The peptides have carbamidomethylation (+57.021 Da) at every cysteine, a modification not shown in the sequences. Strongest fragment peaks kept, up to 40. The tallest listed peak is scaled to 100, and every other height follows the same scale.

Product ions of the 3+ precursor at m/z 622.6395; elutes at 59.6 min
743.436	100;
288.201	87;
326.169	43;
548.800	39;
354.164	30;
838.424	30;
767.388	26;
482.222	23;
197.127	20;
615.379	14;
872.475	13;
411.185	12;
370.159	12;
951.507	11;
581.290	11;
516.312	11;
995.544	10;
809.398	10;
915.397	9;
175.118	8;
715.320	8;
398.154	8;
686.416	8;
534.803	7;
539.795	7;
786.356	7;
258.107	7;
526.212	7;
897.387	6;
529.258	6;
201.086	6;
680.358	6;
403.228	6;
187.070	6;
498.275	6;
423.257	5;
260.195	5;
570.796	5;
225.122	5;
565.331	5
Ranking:
- TAAEGVGEAELASDAAYLK	very high, 99%
Modifications: none; Molecular formula: C80H128N20O31; Mass error: -4.7 ppm; Share of listed intensity explained: 19%; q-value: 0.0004; Precursor neutral mass: 1864.897 Da
Peak identities: 838.424 y8; 767.388 y7; 951.507 y9; 915.397 b10; 715.320 b8; 786.356 b9; 897.387 b10-H2O; 529.258 b6; 680.358 y6; 423.257 y3; 260.195 y2; 565.331 y5

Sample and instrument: Protease used: trypsin. Instrument used: Orbitrap Fusion Lumos. Fragmentation used: HCD.